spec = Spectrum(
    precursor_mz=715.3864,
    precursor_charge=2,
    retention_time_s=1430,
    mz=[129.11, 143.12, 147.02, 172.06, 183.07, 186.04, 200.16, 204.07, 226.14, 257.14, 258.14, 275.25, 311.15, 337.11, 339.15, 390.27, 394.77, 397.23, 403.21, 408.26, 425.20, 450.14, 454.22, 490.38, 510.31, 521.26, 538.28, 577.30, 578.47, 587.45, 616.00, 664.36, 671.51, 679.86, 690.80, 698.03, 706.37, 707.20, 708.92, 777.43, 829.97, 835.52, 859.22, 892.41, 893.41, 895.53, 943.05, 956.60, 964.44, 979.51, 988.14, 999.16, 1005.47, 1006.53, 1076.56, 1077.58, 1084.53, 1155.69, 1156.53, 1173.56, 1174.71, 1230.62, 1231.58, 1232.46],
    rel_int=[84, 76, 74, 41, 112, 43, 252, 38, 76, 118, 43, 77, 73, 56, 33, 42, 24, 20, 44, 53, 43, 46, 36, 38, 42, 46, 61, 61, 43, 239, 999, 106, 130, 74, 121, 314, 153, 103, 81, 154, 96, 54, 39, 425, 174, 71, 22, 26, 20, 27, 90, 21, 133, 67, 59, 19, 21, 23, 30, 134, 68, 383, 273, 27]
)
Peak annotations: [(147.02, "y1 +K"), (275.25, "y2 +Q"), (403.21, "y3 +K"), (490.38, "y4 +S"), (577.30, "y5 +S"), (664.36, "y6 +S"), (777.43, "y7 +L"), (892.41, "y8 +D"), (1005.47, "y9 +I"), (1076.56, "y10 +A"), (1173.56, "y11 +P"), (587.45, "y11^2+"), (1230.62, "y12 +G"), (616.00, "y12^2+"), (679.86, "y13^2+ +Q"), (200.16, "b2 +AQ"), (257.14, "b3 +G"), (425.20, "b5 +PA"), (538.28, "b6 +I"), (129.11, "y1-H2O"), (1156.53, "y11-NH3"), (183.07, "b2-NH3"), (337.11, "b4-NH3"), (408.26, "b5-NH3"), (521.26, "b6-NH3"), (835.52, "b9-H2O"), (172.06, "a2"), (397.23, "a5"), (510.31, "a6"), (706.37, "parent-H2O^2+"), (893.41, "y8 13C"), (1006.53, "y9 13C"), (1077.58, "y10 13C"), (1174.71, "y11 13C"), (1231.58, "y12 13C")]
Call: AQGPAIDLSSSKQK
How sure: confident, 99%
Mods: none | Calculated monoisotopic mass: 1428.7573 Da | Precursor error: +0.7 ppm | Intensity explained: 73% | Protein's organism: Mus musculus | Observed mass: 1428.758 Da

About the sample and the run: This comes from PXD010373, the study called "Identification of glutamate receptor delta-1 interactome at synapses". The origin of the sample is Mus musculus. Conditions of this sample: strain: Swiss; material: brain synaptic membrane fraction; time: postnatal day 15; extract: immunoprecipitation, on-bead tryptic digest. The digestion used trypsin. Instrument: Orbitrap Fusion Lumos (fragmentation by HCD). Fragment m/z values are accurate only to about 0.5.